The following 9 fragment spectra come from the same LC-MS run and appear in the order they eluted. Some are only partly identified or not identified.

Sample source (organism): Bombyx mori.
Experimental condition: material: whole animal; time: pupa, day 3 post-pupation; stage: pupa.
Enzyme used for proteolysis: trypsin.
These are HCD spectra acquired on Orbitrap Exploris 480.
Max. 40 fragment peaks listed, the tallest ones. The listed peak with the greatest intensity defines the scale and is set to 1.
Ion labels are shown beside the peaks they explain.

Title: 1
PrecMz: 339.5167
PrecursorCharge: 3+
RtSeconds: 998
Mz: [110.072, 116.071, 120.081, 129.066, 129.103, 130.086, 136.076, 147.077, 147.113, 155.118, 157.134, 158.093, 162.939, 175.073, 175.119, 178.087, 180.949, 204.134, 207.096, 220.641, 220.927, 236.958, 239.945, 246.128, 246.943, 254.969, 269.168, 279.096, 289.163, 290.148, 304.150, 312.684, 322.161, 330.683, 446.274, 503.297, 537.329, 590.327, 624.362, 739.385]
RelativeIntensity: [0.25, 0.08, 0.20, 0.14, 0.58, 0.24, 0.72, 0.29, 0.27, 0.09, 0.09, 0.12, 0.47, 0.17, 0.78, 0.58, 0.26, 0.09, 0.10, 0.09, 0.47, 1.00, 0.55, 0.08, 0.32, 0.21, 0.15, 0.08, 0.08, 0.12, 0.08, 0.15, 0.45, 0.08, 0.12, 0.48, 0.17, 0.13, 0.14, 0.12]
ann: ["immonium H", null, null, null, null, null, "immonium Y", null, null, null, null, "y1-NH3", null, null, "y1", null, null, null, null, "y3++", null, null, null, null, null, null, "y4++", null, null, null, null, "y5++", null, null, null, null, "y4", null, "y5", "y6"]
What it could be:
- IYDSPHKR via the M+1 peak (0.99)
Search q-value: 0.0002

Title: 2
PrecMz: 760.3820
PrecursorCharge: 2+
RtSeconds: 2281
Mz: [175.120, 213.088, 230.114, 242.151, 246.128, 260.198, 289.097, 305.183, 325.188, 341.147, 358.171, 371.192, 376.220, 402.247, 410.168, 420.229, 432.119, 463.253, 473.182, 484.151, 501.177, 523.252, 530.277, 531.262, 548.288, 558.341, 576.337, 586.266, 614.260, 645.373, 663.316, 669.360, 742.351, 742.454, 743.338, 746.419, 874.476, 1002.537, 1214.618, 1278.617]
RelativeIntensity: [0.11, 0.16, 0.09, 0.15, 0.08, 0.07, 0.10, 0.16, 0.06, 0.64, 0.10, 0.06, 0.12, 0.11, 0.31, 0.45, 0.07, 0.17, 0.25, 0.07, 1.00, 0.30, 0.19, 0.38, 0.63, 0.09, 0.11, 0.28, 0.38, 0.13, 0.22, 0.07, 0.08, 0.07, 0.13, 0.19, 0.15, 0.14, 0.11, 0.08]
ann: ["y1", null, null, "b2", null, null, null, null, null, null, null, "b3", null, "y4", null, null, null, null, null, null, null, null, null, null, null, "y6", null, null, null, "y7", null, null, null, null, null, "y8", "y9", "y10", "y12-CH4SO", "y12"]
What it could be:
- LQEM(+15.99)QQTSGVGAVR (0.99)
Precursor mass error: +2.2 ppm
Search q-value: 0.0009

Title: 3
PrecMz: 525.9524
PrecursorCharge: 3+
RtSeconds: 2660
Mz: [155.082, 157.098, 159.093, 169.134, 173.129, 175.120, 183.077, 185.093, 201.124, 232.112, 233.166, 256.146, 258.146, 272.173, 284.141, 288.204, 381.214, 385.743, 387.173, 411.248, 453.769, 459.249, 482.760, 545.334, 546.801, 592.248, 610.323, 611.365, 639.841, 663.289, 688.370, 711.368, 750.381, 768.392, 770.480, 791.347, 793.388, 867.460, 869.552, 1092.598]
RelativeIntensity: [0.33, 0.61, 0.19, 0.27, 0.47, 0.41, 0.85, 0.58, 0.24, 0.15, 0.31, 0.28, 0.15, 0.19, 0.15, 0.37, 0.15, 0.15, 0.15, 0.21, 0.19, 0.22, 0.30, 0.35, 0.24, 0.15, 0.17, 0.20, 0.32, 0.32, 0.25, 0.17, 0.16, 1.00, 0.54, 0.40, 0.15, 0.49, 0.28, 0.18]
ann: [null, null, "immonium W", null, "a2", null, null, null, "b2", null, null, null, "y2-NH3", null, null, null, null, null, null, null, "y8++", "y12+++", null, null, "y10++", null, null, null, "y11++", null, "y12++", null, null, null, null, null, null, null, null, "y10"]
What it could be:
- VTPWAN(+0.98)GRPAHLQK (0.70)

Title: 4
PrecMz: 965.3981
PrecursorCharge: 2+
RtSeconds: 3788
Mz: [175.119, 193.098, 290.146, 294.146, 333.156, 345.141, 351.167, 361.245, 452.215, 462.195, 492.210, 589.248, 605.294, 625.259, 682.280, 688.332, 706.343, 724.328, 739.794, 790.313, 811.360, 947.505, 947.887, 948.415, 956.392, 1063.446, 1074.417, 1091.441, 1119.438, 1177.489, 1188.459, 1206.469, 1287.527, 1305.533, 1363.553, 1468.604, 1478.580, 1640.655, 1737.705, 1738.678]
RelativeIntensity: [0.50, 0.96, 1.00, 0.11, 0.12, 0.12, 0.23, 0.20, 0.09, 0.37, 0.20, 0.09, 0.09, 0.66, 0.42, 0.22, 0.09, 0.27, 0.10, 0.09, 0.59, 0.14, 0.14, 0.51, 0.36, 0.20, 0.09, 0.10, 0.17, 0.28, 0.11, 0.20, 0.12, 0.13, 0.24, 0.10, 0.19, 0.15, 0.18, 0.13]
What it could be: no reliable match

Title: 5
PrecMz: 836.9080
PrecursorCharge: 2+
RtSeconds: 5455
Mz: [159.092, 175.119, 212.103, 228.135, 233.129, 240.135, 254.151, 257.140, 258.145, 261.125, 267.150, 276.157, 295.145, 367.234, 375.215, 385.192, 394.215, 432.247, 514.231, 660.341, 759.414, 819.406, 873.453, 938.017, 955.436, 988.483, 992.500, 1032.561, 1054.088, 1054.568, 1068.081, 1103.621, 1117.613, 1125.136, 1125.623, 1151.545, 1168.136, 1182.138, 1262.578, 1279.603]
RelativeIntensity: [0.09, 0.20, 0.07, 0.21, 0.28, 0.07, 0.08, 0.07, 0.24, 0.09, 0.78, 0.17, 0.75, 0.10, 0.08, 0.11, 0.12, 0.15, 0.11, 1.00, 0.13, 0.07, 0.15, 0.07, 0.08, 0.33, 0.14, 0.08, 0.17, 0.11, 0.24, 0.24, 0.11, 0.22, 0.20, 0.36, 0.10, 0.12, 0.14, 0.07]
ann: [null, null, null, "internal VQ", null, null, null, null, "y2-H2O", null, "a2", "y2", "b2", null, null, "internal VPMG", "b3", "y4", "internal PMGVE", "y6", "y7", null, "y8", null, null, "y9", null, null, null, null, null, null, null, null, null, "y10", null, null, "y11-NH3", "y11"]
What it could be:
- FFVQYN(+0.98)NVPMGVEK (0.95)
Precursor mass error: +2.8 ppm
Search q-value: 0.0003

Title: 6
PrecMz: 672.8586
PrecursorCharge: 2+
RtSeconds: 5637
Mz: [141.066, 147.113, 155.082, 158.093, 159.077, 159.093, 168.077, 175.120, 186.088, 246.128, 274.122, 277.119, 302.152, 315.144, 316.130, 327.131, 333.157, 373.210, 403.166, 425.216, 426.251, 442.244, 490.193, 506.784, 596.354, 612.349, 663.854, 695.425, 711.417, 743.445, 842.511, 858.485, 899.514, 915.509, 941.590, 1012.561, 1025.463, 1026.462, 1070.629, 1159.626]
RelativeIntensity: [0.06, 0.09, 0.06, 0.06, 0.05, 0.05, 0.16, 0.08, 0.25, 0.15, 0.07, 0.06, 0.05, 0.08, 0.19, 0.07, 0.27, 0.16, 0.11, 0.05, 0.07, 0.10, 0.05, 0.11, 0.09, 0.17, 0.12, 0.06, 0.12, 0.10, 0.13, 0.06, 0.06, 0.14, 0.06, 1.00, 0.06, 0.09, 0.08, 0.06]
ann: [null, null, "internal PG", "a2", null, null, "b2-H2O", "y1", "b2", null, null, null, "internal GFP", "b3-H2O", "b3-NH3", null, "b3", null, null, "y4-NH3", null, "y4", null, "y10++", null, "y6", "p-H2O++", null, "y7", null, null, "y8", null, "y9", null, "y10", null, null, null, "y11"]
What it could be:
- QGFPGFVGLP(+15.99)GPR (0.70)

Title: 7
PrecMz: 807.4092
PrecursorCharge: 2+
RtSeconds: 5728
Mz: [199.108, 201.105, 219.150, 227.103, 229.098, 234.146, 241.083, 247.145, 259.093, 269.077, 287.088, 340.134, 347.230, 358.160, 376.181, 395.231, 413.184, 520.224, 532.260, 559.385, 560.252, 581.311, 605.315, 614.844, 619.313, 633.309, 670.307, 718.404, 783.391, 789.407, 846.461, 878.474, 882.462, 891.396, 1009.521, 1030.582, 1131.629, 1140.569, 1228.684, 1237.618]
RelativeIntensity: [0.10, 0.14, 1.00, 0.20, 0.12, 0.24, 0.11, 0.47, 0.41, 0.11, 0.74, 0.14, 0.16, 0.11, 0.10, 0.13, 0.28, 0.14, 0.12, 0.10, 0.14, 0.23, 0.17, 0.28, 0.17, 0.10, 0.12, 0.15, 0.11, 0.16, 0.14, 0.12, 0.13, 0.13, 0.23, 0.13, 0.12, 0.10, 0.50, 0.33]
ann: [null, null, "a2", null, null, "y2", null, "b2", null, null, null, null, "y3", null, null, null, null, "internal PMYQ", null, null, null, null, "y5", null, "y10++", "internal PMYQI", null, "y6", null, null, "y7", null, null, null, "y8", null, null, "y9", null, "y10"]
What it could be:
- FVEPMYQIEEISK via the M+1 peak (0.90)
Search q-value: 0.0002

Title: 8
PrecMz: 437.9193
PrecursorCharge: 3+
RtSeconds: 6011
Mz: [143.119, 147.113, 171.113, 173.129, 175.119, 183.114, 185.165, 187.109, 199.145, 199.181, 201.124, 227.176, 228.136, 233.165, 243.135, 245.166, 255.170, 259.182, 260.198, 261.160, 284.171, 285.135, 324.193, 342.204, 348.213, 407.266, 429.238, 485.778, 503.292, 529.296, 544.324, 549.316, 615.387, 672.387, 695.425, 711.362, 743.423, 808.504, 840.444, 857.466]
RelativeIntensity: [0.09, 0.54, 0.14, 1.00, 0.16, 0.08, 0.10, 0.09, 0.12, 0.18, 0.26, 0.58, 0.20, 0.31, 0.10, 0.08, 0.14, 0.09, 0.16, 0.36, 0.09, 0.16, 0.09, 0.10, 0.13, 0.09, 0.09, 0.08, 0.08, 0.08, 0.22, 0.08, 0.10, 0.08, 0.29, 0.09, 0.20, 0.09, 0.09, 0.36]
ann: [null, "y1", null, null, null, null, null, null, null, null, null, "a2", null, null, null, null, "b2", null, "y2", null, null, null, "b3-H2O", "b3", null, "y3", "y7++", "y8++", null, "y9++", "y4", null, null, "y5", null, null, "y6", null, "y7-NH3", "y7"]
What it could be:
- (+42.01)-IVSLNAQHFLK (0.80)

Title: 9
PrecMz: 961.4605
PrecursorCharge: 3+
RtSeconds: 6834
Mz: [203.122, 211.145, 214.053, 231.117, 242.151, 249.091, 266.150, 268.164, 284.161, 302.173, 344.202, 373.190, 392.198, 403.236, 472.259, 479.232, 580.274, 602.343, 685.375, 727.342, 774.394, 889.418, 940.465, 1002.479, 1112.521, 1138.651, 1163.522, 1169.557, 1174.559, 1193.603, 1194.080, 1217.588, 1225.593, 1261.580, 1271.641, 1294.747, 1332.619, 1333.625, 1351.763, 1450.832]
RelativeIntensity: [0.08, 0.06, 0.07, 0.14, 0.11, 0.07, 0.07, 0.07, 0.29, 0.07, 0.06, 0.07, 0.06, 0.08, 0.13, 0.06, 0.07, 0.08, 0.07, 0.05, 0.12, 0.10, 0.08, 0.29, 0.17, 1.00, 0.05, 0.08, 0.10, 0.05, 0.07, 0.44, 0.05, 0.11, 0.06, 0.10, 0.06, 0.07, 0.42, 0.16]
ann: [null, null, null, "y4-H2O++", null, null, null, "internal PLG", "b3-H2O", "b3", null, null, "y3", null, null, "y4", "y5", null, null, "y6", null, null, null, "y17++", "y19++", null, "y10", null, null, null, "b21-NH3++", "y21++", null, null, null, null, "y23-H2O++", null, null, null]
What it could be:
- ISTM(+15.99)PLGYPFDRPIDMASFFTSNMK (0.90)
Precursor mass error: +3.7 ppm
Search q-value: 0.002